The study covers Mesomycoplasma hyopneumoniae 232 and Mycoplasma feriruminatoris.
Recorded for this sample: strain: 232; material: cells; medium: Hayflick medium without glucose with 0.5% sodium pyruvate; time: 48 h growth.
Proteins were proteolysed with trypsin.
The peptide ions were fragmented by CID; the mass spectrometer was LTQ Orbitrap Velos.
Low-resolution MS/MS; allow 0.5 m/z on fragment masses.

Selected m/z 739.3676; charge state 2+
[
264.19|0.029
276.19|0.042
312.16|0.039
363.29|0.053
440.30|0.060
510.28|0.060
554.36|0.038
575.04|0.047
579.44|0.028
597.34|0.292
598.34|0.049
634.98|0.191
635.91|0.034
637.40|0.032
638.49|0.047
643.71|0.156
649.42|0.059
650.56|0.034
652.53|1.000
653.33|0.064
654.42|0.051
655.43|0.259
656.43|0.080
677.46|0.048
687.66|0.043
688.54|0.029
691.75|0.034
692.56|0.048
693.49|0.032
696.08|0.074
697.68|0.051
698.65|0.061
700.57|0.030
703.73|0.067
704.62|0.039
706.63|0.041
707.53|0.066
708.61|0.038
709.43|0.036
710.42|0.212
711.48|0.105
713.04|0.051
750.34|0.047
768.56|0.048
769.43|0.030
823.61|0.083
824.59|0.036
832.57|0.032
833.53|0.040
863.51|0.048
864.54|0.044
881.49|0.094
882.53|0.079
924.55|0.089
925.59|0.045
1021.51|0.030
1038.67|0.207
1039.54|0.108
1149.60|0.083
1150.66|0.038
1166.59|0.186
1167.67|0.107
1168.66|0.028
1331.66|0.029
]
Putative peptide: SSHQNTIISFTDK [secure, 99%]
Modified residues: none; Elemental formula: C63H100N18O23; Explained intensity: 67%; Cleavages seen: 11 of 12; Protein: Small ribosomal subunit protein uS11 (rpsK, Q601J0); Protein positions: 25-37; Protein's organism: Mesomycoplasma hyopneumoniae; Precursor neutral mass: 1476.721 Da; Peptide ends: one end was not made by the enzyme; Order taken from the database: T11-D12
Fragment ions: 363.29 = y3, 510.28 = y4, 597.34 = y5, 710.42 = y6, 823.61 = y7, 924.55 = y8, 1038.67 = y9, 1166.59 = y10, 652.53 = y11++, 696.08 = y12++, 312.16 = b3, 440.30 = b4, 554.36 = b5, 655.43 = b6, 881.49 = b8, 1331.66 = b12, 1021.51 = y9-NH3, 1149.60 = y10-NH3, 637.40 = b6-H2O, 750.34 = b7-H2O, 863.51 = b8-H2O, 598.34 = y5 iso1, 656.43 = b6 iso1, 711.48 = y6 iso1, 824.59 = y7 iso1, 925.59 = y8 iso1, 1039.54 = y9 iso1, 1150.66 = y10-NH3 iso1, 1167.67 = y10 iso1